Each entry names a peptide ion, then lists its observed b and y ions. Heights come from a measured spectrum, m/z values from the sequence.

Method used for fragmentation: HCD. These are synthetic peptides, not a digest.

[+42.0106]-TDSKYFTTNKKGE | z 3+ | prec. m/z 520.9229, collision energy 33
```
1087.542 (28) <y9>
924.479 (33) <y8>
784.351 (24) <b6>
777.410 (61) <y7>
709.352 (100) <y12²⁺>
676.362 (63) <y6>
651.838 (50) <y11²⁺>
637.283 (60) <b5>
608.322 (33) <y10²⁺>
575.315 (58) <y5>
544.275 (36) <y9²⁺>
474.219 (20) <b4>
462.743 (14) <y8²⁺>
461.272 (43) <y4>
389.209 (15) <y7²⁺>
346.124 (13) <b3>
338.685 (27) <y6²⁺>
333.177 (84) <y3>
288.161 (9) <y5²⁺>
259.092 (7) <b2>
205.082 (17) <y2>
148.060 (30) <y1>
```

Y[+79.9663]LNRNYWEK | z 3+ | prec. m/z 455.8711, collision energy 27
```
904.371 (4) <b6>
741.308 (24) <b5>
739.341 (6) <y5>
627.265 (7) <b4>
625.298 (9) <y4>
610.250 (2) <b8²⁺>
561.788 (24) <y8²⁺>
505.246 (100) <y7²⁺>
462.235 (31) <y3>
452.689 (3) <b6²⁺>
448.225 (9) <y6²⁺>
371.158 (2) <b5²⁺>
357.121 (7) <b2>
314.136 (5) <b4²⁺>
313.153 (3) <y4²⁺>
276.155 (9) <y2>
231.621 (1) <y3²⁺>
147.113 (18) <y1>
```

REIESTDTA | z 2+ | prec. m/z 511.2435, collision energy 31
```
831.384 (100) <b7>
716.357 (22) <b6>
615.310 (13) <b5>
528.278 (25) <b4>
399.235 (9) <b3>
286.151 (8) <b2>
191.103 (29) <y2>
```

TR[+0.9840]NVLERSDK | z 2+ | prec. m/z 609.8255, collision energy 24
```
1072.538 (25) <b9>
960.511 (100) <y8>
870.479 (6) <b7>
846.468 (20) <y7>
747.400 (48) <y6>
714.378 (3) <b6>
634.315 (26) <y5>
585.336 (6) <b5>
559.302 (11) <y9²⁺>
536.773 (10) <b9²⁺>
505.273 (28) <y4>
480.759 (17) <y8²⁺>
472.251 (21) <b4>
373.183 (16) <b3>
349.172 (7) <y3>
262.140 (7) <y2>
259.140 (46) <b2>
```

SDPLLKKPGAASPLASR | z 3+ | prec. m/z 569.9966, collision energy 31
```
1182.695 (3) <y12>
1054.600 (10) <y11>
926.505 (100) <y10>
829.453 (10) <y9>
772.431 (8) <y8>
753.462 (56) <y15²⁺>
704.935 (31) <y14²⁺>
701.394 (18) <y7>
648.393 (62) <y13²⁺>
630.357 (31) <y6>
591.851 (28) <y12²⁺>
543.325 (72) <y5>
527.804 (38) <y11²⁺>
526.287 (8) <b5>
463.756 (23) <y10²⁺>
446.272 (13) <y4>
413.203 (10) <b4>
333.188 (10) <y3>
315.682 (8) <y6²⁺>
300.119 (15) <b3>
272.166 (36) <y5²⁺>
203.066 (21) <b2>
175.119 (5) <y1>
```

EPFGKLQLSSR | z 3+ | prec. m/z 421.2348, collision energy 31
```
888.526 (9) <y8>
831.505 (5) <y7>
703.410 (99) <y6>
590.326 (83) <y5>
518.301 (57) <y9²⁺>
500.777 (2) <b9²⁺>
462.267 (100) <y4>
444.767 (72) <y8²⁺>
416.256 (28) <y7²⁺>
349.183 (96) <y3>
262.151 (18) <y2>
175.119 (18) <y1>
```

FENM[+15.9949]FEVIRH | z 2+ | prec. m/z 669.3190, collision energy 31
```
1182.561 (9) <b9>
1061.520 (15) <y8>
947.477 (12) <y7>
800.441 (43) <y6>
653.373 (35) <y5>
595.785 (8) <y9²⁺>
538.197 (12) <b4>
531.263 (24) <y8²⁺>
524.330 (22) <y4>
474.242 (5) <y7²⁺>
425.262 (23) <y3>
391.161 (18) <b3>
312.178 (30) <y2>
277.118 (32) <b2>
156.077 (100) <y1>
```

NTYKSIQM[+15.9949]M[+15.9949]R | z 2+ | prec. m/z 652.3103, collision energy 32
```
1088.523 (18) <y8>
925.459 (52) <y7>
835.431 (3) <b7>
797.364 (100) <y6>
710.332 (21) <y5>
707.372 (6) <b6>
597.248 (27) <y4>
595.289 (21) <y9²⁺>
594.288 (15) <b5>
544.765 (48) <y8²⁺>
507.256 (6) <b4>
469.190 (9) <y3>
463.233 (21) <y7²⁺>
379.161 (30) <b3>
322.154 (6) <y2>
216.098 (73) <b2>
175.119 (12) <y1>
```

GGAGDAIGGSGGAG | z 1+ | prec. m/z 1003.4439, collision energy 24
```
928.412 (100) <b13>
857.375 (27) <b12>
800.353 (21) <b11>
743.332 (48) <b10>
656.300 (13) <b9>
599.278 (31) <b8>
575.278 (66) <y8>
542.257 (69) <b7>
462.194 (80) <y7>
429.173 (24) <b6>
405.173 (11) <y6>
```

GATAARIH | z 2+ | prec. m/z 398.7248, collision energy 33
```
668.384 (41) <y6>
567.336 (68) <y5>
528.289 (12) <b6>
496.299 (60) <y4>
425.262 (9) <y3>
370.214 (6) <y7²⁺>
334.696 (20) <y6²⁺>
284.172 (10) <y5²⁺>
269.161 (6) <y2>
230.114 (10) <b3>
156.077 (100) <y1>
129.066 (20) <b2>
```